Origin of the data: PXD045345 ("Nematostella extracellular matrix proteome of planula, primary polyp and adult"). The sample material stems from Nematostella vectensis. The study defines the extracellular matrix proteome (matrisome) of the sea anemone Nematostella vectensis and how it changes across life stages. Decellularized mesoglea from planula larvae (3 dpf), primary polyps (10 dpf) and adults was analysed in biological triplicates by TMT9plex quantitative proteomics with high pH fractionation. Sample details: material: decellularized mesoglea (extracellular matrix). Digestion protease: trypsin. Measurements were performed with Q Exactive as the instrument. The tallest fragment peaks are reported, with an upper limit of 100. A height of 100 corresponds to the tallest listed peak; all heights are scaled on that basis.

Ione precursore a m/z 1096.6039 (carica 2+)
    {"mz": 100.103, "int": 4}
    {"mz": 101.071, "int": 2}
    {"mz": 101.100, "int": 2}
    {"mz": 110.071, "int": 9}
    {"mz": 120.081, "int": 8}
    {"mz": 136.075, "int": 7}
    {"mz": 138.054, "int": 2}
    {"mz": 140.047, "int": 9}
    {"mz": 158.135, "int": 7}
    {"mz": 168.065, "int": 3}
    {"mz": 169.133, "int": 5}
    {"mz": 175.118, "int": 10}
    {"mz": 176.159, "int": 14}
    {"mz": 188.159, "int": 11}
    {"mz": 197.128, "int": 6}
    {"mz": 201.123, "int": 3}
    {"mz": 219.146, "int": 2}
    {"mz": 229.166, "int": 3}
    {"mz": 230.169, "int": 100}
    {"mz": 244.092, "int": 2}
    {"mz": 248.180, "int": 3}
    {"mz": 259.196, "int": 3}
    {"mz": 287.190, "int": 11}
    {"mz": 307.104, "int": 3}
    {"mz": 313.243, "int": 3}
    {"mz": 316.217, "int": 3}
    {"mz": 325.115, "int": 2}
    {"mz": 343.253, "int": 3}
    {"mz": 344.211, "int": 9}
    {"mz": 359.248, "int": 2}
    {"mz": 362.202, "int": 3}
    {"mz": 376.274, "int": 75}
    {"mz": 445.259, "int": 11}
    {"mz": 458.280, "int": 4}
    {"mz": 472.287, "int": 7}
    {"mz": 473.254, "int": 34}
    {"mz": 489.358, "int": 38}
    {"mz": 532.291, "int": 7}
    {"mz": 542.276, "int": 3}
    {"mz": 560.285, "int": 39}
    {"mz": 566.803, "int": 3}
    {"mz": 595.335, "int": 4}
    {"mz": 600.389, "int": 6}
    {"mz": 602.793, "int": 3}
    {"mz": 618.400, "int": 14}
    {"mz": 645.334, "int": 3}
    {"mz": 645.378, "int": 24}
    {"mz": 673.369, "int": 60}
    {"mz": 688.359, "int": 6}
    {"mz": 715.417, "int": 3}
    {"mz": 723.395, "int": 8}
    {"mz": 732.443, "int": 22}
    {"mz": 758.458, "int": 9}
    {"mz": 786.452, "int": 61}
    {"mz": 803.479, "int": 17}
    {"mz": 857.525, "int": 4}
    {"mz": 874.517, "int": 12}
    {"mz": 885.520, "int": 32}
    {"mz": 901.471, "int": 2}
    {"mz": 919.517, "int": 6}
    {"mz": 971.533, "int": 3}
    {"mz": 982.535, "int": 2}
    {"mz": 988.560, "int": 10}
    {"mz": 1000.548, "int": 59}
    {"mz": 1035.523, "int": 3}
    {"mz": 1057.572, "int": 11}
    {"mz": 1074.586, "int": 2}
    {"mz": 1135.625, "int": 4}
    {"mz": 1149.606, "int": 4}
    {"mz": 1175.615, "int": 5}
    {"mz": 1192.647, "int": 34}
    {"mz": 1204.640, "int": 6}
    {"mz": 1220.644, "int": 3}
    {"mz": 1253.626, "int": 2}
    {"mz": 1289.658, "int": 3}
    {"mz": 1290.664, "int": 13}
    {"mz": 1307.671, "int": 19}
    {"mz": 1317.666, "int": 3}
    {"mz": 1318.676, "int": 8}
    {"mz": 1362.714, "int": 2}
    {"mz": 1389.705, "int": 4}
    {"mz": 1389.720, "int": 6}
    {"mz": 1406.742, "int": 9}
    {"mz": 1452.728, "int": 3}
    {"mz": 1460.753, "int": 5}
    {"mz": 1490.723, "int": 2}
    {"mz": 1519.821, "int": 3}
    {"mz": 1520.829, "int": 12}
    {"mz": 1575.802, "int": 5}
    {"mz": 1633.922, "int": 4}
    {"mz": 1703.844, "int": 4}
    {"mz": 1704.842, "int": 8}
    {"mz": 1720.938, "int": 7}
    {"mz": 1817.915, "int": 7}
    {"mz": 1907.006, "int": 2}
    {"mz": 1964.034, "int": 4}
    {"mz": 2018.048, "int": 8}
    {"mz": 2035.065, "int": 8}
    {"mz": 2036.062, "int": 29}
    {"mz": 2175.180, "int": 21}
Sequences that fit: {"[TMT6plex]-GGESLLVDGFNAANELK[TMT6plex]": 0.99}
Modified residues: a TMT 6/10/11-plex tag on the N-terminus and a TMT 6/10/11-plex tag on K17; Calculated monoisotopic mass: 2191.1890 Da; Mass error: +1.9 ppm; Explained intensity: 72%; Backbone bonds with an ion: 16 of 16; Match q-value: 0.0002; From protein: Trimethyllysine dioxygenase, mitochondrial (NEMVEDRAFT_v1g122521, A7SLB9); Protein's organism: Nematostella vectensis; Observed mass: 2191.193 Da
Fragment ions: 120.081: imm. F | 201.123: int. SL | 230.169: whole tag | 244.092: int. NE | 259.196: a1+ | 287.190: b1+ | 316.217: a2+ | 344.211: b2+ | 359.248: y1-NH3+ | 376.274: y1+ | 445.259: a3+ | 473.254: b3+ | 489.358: y2+ | 532.291: a4+ | 542.276: b4-H2O+ | 560.285: b4+ | 600.389: y3-H2O+ | 618.400: y3+ | 645.334: y10-H2O++ | 645.378: a5+ | 673.369: b5+ | 715.417: y4-NH3+ | 732.443: y4+ | 758.458: a6+ | 786.452: b6+ | 803.479: y5+ | 857.525: a7+ | 874.517: y6+ | 885.520: b7+ | 971.533: y7-NH3+ | 982.535: b8-H2O+ | 988.560: y7+ | 1000.548: b8+ | 1057.572: b9+ | 1135.625: y8+ | 1175.615: y9-NH3+ | 1192.647: y9+ | 1204.640: b10+ | 1289.658: y10-H2O+ | 1307.671: y10+ | 1318.676: b11+ | 1389.720: b12+ | 1406.742: y11+ | 1460.753: b13+ | 1519.821: y12+ | 1703.844: b15+